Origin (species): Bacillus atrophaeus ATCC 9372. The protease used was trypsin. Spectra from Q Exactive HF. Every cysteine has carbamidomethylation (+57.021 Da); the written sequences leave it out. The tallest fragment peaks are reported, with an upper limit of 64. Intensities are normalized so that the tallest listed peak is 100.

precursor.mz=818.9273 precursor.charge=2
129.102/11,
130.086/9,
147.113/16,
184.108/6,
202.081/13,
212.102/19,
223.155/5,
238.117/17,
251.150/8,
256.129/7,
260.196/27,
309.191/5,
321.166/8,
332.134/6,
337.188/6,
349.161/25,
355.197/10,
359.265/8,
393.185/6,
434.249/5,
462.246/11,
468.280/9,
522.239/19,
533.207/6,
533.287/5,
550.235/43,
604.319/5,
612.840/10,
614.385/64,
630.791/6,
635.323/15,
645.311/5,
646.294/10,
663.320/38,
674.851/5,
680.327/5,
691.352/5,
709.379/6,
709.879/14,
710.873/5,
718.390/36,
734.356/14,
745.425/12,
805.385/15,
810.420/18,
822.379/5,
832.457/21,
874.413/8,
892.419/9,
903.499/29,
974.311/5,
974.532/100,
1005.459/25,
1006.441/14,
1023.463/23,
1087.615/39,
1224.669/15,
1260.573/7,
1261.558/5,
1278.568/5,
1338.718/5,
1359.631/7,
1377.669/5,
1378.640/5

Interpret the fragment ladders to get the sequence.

Precursor m/z 818.9273 at 2+ works out to 1635.840 Da neutral mass.

y ladder, starting at 19.018 for water plus a proton, read from the C-terminus:
y1 147.113: +128.095 = K
y2 260.196: +113.083 = L/I
y3 359.265: +99.069 = V
y? 614.385: +255.120 = a gap, left open
y? 745.425: +131.040 = M
y? 832.457: +87.032 = S
y? 903.499: +71.042 = A
y? 974.532: +71.033 = A
y? 1087.615: +113.083 = L/I
y? 1224.669: +137.054 = H
y? 1338.718: +114.049 = N
From: last y ion; to: whole peptide (MH+); difference: 298.13 = a gap, left open

b-ion series, N-terminus onward, starting at 1.007 (a proton):
b2 202.081: +201.074 = tentatively N + S, order unknown
b? 550.235: +348.154 = a gap, left open
b? 663.320: +113.085 = L/I
b? 734.356: +71.036 = A
b? 805.385: +71.029 = A
b? 892.419: +87.034 = S
b? 1023.463: +131.044 = M

b 202.081 plus y 1338.718 differs from the neutral mass plus two protons by 97.06 = P

From these steps alone: (201.074 Da)PNHLAASM(255.120 Da)VLK. Any L could be I.

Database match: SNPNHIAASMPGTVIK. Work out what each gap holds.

201.074 = SN (calculated 201.075)
255.120 = PGT (calculated 255.122)
The whole peptide comes to 1635.840 Da, against 1635.840 measured.

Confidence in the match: 0.99
Ions assigned: 129.102 [y1-H2O], 130.086 [y1-NH3], 147.113 [y1], 184.108 [NP-CO internal], 202.081 [b2], 212.102 [NP internal], 223.155 [HI-CO internal], 238.117 [PGT-H2O internal], 251.150 [HI internal], 256.129 [PGT internal], 260.196 [y2], 349.161 [PNH internal], 355.197 [PGTV internal], 359.265 [y3], 462.246 [PNHI internal], 468.280 [PGTVI internal], 522.239 [a5], 533.207 [b5-NH3], 550.235 [b5], 604.319 [PNHIAA internal], 612.840 [y12++], 614.385 [y6], 630.791 [b13-H2O++], 635.323 [a6], 645.311 [b6-H2O], 646.294 [b6-NH3], 663.320 [b6], 680.327 [b14-H2O++], 709.379 [y14-H2O++], 709.879 [y14-NH3++], 718.390 [y14++], 734.356 [b7], 745.425 [y7], 805.385 [b8], 810.420 [prec-NH3++], 832.457 [y8], 874.413 [b9-H2O], 892.419 [b9], 903.499 [y9], 974.532 [y10], 1005.459 [b10-H2O], 1006.441 [b10-NH3], 1023.463 [b10], 1087.615 [y11], 1224.669 [y12], 1260.573 [b13-H2O], 1261.558 [b13-NH3], 1338.718 [y13], 1359.631 [b14-H2O]